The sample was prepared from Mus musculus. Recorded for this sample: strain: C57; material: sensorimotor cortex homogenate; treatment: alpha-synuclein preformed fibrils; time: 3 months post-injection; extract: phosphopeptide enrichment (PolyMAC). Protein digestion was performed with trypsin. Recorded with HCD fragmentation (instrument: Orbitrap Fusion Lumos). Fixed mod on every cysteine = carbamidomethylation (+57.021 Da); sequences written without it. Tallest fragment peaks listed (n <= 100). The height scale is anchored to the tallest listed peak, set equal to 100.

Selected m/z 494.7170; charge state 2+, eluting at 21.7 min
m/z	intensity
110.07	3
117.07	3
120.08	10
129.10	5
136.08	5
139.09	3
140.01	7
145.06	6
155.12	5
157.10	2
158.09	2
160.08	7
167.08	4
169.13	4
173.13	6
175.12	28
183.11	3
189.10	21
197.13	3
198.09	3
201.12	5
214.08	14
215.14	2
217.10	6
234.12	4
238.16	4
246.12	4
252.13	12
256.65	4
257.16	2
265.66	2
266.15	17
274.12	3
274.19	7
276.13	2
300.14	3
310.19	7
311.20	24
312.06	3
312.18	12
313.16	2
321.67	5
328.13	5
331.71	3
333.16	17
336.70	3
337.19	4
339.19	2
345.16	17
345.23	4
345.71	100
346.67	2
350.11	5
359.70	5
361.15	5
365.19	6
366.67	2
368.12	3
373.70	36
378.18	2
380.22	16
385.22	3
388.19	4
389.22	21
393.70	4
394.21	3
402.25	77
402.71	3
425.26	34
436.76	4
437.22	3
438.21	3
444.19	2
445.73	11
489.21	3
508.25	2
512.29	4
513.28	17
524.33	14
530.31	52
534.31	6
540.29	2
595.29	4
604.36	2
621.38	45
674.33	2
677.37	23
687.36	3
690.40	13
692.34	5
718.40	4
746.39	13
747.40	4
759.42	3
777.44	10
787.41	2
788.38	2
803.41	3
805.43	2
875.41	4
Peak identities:
175.12	y1
274.19	y2
345.23	y3
402.25	y4
530.31	y5
265.66	y5^2
677.37	y6
339.19	y6^2
145.06	b2
312.06	b3
158.09	y1-NH3
257.16	y2-NH3
385.22	y4-NH3
513.28	y5-NH3
373.70	y7-H3PO4^2
803.41	y8-H3PO4
214.08	b3-H3PO4
361.15	b4-H3PO4
489.21	b5-H3PO4
117.07	a2
445.73	parent-H3PO4^2
333.16	FQG internal
120.08	immonium F
Hits: {"SGS(ph)FQGAVR": "99%"}
PTMs: phosphorylation on S3
Calculated mass: 987.4175 Da
Intensity explained: 36%
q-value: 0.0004
Protein: Calcium-transporting ATPase (Atp2b3, A2ALL9)
Protein's organism: Mus musculus
Measured neutral mass: 987.419 Da